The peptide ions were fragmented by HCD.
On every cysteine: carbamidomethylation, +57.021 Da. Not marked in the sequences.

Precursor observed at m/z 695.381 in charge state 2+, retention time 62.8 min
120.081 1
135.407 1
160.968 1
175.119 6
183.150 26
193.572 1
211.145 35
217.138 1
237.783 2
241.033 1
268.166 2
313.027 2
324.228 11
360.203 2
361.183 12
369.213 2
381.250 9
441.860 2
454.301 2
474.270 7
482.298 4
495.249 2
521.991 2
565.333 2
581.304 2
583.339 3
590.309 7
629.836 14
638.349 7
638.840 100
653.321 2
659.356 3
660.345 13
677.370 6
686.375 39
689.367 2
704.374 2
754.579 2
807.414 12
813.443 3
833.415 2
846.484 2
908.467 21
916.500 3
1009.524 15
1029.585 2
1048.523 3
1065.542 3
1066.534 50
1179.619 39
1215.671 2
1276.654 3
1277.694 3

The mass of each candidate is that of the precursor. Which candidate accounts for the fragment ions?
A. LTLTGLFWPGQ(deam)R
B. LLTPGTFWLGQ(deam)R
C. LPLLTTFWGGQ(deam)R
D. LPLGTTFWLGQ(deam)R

D.

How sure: 99%
Annotated peaks:
| m/z | ion |
|---|---|
| 638.84 | y11^2+ |
| 1066.53 | y9 |
| 686.38 | precursor-18^2+ |
| 1179.62 | y10 |
| 211.15 | b2 |
| 183.15 | a2 |
| 908.47 | y7 |
| 1009.52 | y8 |
| 629.84 | y11-18^2+ |
| 660.35 | y5 |
| 807.41 | y6 |
| 361.18 | y3 |
| 324.23 | b3 |
| 381.25 | b4 |
| 474.27 | y4 |
| 590.31 | y10^2+ |
| 175.12 | y1 |
| 482.30 | b5 |
| 1276.65 | y11 |
| 1048.52 | y9-18 |
| 916.50 | b8 |
| 583.34 | b6 |
| 1029.59 | b9 |
| 369.21 | int(PLGT) |
| 268.17 | int(PLG) |
| 581.30 | y10-18^2+ |
| 565.33 | b6-18 |
| 454.30 | a5 |
| 120.08 | immonium F |